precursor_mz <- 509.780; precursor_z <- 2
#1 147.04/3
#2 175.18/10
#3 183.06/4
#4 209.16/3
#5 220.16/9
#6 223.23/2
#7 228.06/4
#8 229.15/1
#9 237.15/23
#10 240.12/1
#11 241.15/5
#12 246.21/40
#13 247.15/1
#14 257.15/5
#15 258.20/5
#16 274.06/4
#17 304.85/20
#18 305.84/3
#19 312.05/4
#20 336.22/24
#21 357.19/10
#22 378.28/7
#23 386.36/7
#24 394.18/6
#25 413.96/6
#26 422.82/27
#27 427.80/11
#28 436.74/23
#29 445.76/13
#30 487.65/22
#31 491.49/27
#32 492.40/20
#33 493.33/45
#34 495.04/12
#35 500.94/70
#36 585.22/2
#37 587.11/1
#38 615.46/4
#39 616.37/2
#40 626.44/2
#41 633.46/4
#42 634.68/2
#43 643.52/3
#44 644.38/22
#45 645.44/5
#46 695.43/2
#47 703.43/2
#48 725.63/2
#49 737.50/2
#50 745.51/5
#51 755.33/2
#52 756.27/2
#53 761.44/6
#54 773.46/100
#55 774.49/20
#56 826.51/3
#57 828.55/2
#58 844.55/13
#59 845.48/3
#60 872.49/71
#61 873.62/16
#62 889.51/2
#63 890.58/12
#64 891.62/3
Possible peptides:
1. TRKEEEVK: high
Modifications: none
Molecular formula: C42H75N13O16
Explained intensity: 51%
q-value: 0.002
Protein: 5-methyltetrahydropteroyltriglutamate--homocysteine methyltransferase (metE, A6QE38)
Protein positions: 719-726
Taxon: Staphylococcus aureus
Stretches of unproven order: T1-R2
Annotated peaks: 147.04 is y1, 246.21 is y2, 633.46 is y5, 761.44 is y6, 386.36 is b3, 644.38 is b5, 773.46 is b6, 872.49 is b7, 436.74 is b7^2, 357.19 is y3-18, 241.15 is b2-17, 626.44 is b5-18, 755.33 is b6-18, 500.94 is prec-18^2, 645.44 is b5 iso1, 774.49 is b6 iso1, 873.62 is b7 iso1

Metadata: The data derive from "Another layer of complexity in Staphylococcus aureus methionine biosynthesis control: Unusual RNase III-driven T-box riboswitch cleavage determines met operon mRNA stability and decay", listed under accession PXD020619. The analysed material came from Staphylococcus aureus subsp. aureus str. Newman. The sample: strain: Newman; material: cells; medium: chemically defined medium without methionine; treatment: methionine addition after methionine deprivation; dose: 10 mM methionine. The peptides come from proteins digested with trypsin. Fragments were measured at unit resolution, so match them within 0.5 m/z.